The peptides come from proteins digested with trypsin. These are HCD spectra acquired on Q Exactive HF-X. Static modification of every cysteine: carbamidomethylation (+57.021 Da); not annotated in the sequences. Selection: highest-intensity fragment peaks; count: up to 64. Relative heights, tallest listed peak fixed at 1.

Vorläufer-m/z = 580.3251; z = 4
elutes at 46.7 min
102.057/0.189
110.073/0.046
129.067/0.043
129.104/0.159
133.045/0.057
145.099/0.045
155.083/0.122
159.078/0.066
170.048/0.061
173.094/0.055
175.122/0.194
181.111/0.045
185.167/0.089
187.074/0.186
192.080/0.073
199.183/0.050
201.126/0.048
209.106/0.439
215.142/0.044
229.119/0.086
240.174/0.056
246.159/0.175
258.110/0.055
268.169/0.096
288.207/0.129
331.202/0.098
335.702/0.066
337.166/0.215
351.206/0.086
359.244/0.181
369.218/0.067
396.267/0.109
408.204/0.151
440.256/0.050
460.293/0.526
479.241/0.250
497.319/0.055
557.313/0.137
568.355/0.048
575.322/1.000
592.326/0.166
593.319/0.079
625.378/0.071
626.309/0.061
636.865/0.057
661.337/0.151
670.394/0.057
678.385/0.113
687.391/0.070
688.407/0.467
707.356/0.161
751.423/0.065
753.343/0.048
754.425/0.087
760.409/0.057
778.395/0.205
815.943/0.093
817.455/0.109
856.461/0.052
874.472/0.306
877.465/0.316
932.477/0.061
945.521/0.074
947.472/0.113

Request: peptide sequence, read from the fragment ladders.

The precursor is at m/z 580.3251, its charge is 4+, and its neutral mass is 2317.271 Da.

For the y series, read from the C-terminus and start from water plus a proton (19.018):
y1 175.122: +156.104 = R
y2 246.159: +71.037 = A
y3 359.244: +113.085 = L/I
y4 460.293: +101.049 = T
y5 575.322: +115.029 = D
y6 688.407: +113.085 = L/I
y7 817.455: +129.048 = E
y8 874.472: +57.017 = G
Difference between MH+ and the last y ion: 1443.81 = residues not identified by this step

The b series is read from the N-terminus and starts from a proton (1.007):
b2 209.106: +208.099 = a gap that could be A + H
b3 337.166: +128.060 = Q
b4 408.204: +71.038 = A
b5 479.241: +71.037 = A
b6 592.326: +113.085 = L/I
b7 707.356: +115.030 = D
b8 778.395: +71.039 = A
b9 877.465: +99.070 = V

Between the cleavages of b 877.465 and y 874.472, by the precursor mass: 567.35 = residues not identified by this step

Reading, N- to C-terminus: (208.099 Da)QAALDAV(567.35 Da)GELDTLAR (unresolved stretches are given as masses). L is written for L/I.

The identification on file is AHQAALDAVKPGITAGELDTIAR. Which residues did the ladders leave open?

AH accounts for the 208.099 gap (calc. 208.096).
KPGITA accounts for the 567.35 gap (calc. 567.338).
Peptide mass: 2317.239 Da (calculated).

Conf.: 0.99
Labelled peaks: y1 at 175.122, y2 at 246.159, y3 at 359.244, y4 at 460.293, y5 at 575.322, y6 at 688.407, y7 at 817.455, y8 at 874.472, b2 at 209.106, b3 at 337.166, b4 at 408.204, b5 at 479.241, b6 at 592.326, b7 at 707.356, b8 at 778.395, b9 at 877.465, b13^2 at 636.865, b14^2 at 687.391, b16^2 at 751.423, b17^2 at 815.943, y5-H2O at 557.313, y6-H2O at 670.394, y6-H2O^2 at 335.702, y8-H2O at 856.461, b14-H2O^2 at 678.385, a2 at 181.111, int(AG) at 129.067, int(TA-CO) at 145.099, int(PG) at 155.083, int(DA-CO) at 159.078, int(TA) at 173.094, int(DA) at 187.074, int(IT) at 215.142, int(AGE) at 258.110, int(PGI) at 268.169, int(PGIT) at 369.218, int(AVKP) at 396.267, int(PGITA) at 440.256, immonium E at 102.057, immonium H at 110.073